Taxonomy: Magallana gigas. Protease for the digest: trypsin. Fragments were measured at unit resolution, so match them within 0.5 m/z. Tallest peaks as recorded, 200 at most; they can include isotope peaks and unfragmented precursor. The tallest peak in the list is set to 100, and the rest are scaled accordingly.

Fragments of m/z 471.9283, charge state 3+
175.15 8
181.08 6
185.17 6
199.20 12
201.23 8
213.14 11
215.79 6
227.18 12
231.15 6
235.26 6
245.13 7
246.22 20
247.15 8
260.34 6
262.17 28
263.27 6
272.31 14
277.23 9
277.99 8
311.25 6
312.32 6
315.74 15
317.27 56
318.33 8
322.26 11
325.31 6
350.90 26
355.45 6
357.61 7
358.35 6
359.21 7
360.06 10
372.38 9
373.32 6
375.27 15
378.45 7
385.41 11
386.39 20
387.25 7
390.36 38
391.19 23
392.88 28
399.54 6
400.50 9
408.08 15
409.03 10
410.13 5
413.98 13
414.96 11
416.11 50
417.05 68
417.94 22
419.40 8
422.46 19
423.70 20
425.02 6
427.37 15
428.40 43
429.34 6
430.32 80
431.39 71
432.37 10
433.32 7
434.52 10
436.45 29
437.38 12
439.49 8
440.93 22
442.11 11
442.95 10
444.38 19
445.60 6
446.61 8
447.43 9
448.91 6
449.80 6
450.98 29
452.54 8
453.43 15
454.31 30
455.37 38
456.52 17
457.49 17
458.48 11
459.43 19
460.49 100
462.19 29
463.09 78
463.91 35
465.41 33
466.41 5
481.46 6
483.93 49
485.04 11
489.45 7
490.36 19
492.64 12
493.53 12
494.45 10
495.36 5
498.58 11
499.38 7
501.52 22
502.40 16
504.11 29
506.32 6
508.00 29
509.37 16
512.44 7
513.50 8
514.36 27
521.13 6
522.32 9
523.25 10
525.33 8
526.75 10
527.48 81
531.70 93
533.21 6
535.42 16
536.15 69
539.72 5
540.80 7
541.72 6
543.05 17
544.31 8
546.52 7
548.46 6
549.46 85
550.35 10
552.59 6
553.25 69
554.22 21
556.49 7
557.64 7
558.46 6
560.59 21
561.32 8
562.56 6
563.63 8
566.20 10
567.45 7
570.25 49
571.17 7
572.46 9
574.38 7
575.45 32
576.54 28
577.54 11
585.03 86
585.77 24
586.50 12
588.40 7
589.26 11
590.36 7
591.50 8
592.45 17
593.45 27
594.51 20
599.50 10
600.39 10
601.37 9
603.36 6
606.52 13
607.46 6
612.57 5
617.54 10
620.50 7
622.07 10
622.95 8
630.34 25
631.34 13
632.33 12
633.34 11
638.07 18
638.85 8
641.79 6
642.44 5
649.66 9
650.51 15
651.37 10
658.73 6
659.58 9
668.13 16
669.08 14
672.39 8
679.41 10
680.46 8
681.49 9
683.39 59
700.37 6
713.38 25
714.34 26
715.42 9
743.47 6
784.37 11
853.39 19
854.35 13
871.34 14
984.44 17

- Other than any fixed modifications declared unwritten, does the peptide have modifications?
  No modification to report.

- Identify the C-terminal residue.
  Arginine [R].

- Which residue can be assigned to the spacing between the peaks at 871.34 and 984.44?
  Difference 113.10, in line with leucine or isoleucine (L/I) (residue mass 113.08).

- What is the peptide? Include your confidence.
  ILQDNEASLIAAR
ID confidence: 99%

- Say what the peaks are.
  175.15 y1, 199.20 a2, 227.18 b2, 246.22 y2, 315.74 y6^2+, 317.27 y3, 392.88 b7^2+, 416.11 y8^2+, 430.32 y4, 436.45 b8^2+, 483.93 b9-18^2+, 549.46 b10^2+, 585.03 b11^2+, 630.34 y6, 631.34 y6 iso1, 713.38 b6, 784.37 b7, 871.34 b8, 984.44 b9

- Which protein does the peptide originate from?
  FAS-associated factor 2-B (CGI_10013075, K1Q3W9), residues 345 to 357 (other genes whose proteins hold it: 5).

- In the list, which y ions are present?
  y1, y2, y3, y4, y6 and y8.

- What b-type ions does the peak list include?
  b2, b6, b7, b8, b9, b10 and b11.